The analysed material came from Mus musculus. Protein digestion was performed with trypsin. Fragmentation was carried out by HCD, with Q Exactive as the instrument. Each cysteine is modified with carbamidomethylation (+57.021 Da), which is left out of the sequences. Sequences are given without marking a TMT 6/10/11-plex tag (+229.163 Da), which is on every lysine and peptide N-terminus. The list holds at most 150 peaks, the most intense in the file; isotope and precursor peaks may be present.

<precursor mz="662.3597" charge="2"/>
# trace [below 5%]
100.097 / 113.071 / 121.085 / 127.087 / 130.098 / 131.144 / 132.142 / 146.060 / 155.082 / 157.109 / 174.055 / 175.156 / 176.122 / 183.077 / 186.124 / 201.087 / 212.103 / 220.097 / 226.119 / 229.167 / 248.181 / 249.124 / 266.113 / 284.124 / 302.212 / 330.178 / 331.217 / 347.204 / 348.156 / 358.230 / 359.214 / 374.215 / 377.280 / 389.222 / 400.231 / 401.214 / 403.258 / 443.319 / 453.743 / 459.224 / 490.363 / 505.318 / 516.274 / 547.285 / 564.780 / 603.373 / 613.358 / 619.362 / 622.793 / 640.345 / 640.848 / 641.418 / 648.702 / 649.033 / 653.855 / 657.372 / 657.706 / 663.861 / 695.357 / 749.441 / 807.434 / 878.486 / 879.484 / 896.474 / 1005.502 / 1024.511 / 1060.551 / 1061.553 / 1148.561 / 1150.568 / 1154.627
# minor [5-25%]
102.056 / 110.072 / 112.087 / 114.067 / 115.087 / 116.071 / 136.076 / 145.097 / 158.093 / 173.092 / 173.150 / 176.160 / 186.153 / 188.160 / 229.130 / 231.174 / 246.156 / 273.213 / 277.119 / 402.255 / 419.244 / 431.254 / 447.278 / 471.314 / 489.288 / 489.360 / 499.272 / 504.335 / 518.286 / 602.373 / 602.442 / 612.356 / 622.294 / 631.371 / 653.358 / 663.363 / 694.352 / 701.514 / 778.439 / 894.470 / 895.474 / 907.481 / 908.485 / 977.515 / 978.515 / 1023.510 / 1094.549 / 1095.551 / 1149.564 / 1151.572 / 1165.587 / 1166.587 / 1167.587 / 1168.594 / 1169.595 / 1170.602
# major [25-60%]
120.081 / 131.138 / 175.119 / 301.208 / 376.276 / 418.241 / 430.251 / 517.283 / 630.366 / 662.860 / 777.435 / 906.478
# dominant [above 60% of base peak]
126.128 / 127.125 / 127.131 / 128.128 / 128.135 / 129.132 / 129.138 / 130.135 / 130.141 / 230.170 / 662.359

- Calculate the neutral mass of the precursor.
  1322.705 Da [(m/z − 1.00728) × 2].

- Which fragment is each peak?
  - 102.056: imm. E
- 112.087: imm. R-NH3
- 120.081: imm. F
- 121.085: imm. F 13C
- 126.128: tag reporter
- 127.125: tag reporter
- 127.131: tag reporter
- 128.128: tag reporter
- 128.135: tag reporter
- 129.132: tag reporter
- 129.138: tag reporter
- 130.135: tag reporter
- 130.141: tag reporter
- 131.138: tag reporter
- 131.144: tag reporter
- 132.142: tag reporter 13C
- 145.097: internal AT-CO
- 155.082: internal AT-H2O
- 157.109: y1-H2O
- 158.093: y1-NH3
- 173.092: internal AT
- 175.119: y1
- 176.122: y1 13C
- 183.077: internal EA-H2O
- 201.087: internal EA
- 229.130: y2-NH3
- 230.170: cleaved tag
- 231.174: cleaved tag 13C
- 246.156: y2
- 249.124: internal FE-CO
- 273.213: a1
- 277.119: internal FE
- 301.208: b1
- 302.212: b1 13C
- 330.178: y3-NH3
- 347.204: y3
- 348.156: internal FEA
- 400.231: y4-H2O
- 401.214: y4-NH3
- 402.255: a2
- 403.258: a2 13C
- 418.241: y4
- 419.244: y4 13C
- 430.251: b2
- 431.254: b2 13C
- 489.288: a3
- 499.272: b3-H2O
- 517.283: b3
- 518.286: b3 13C
- 547.285: y5
- 602.373: a4
- 603.373: a4 13C
- 612.356: b4-H2O
- 613.358: b4-H2O 13C
- 630.366: b4
- 631.371: b4 13C
- 653.358: precursor-H2O^2
- 653.855: precursor-H2O^2 13C
- 662.359: precursor^2
- 662.860: precursor^2 13C
- 663.363: precursor^2 13C2
- 663.861: precursor^2 13C3
- 694.352: y6
- 695.357: y6 13C
- 749.441: a5
- 777.435: b5
- 778.439: b5 13C
- 807.434: y7
- 878.486: a6
- 879.484: a6 13C
- 894.470: y8
- 895.474: y8 13C
- 896.474: y8 13C2
- 906.478: b6
- 907.481: b6 13C
- 908.485: b6 13C2
- 977.515: b7
- 978.515: b7 13C
- 1005.502: y9-H2O
- 1023.510: y9
- 1024.511: y9 13C
- 1060.551: b8-H2O
- 1061.553: b8-H2O 13C

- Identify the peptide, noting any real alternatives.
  {"AESIFEATAR": 0.99}

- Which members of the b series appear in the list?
  b1, b2, b3, b4, b5, b6 and b7.